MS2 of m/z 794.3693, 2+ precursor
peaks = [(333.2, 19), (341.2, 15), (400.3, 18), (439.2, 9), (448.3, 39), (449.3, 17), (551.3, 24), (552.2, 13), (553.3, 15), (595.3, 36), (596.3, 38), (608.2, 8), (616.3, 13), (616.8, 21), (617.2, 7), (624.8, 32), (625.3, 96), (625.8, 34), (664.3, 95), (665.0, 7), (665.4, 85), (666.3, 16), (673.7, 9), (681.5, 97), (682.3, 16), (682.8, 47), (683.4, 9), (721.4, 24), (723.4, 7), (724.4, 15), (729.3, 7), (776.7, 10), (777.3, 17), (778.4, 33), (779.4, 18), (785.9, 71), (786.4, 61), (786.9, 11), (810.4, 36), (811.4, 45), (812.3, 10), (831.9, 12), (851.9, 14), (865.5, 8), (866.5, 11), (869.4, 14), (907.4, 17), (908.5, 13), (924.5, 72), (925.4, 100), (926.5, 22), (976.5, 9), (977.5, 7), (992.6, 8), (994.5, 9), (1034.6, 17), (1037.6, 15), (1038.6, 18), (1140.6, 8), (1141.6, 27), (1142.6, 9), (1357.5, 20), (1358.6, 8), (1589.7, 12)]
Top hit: [Gln->pyro-Glu]-QLDPNLNSQFDTGR (prob. 99%)
PTMs: cyclisation to pyroglutamate on the N-terminus
Chemical formula: C67H102N20O25
Matched intensity: 36%
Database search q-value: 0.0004
Protein: 40S ribosomal protein S8 (AB1Y20_020373, A0AB34JWR5)
Organism: Prymnesium parvum
Assignments: 664.3 -> b6+; 924.5 -> y8+; 785.9 -> parent-H2O++; 682.8 -> y12++; 448.3 -> y4+; 810.4 -> y7+; 595.3 -> y5+; 778.4 -> b7+; 624.8 -> y11++; 551.3 -> b5+; 333.2 -> y3+; 779.4 -> b7+ isotope; 907.4 -> y8-NH3+; 1037.6 -> y9+; 976.5 -> b9-NH3+; 865.5 -> b8+; 1140.6 -> b10+; 977.5 -> b9-NH3+ isotope; 723.4 -> y6+

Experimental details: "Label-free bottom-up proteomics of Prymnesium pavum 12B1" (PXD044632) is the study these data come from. Species of origin: Prymnesium parvum. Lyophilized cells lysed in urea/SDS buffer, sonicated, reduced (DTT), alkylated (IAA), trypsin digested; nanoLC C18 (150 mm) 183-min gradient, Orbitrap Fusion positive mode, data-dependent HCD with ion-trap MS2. Experimental condition: strain: 12B1; material: lyophilized cell pellet; extract: tryptic peptides (urea/SDS lysate). Protease used: trypsin. Instrument: Orbitrap Fusion; fragmentation: CID. Fragment tolerance: 0.5 m/z.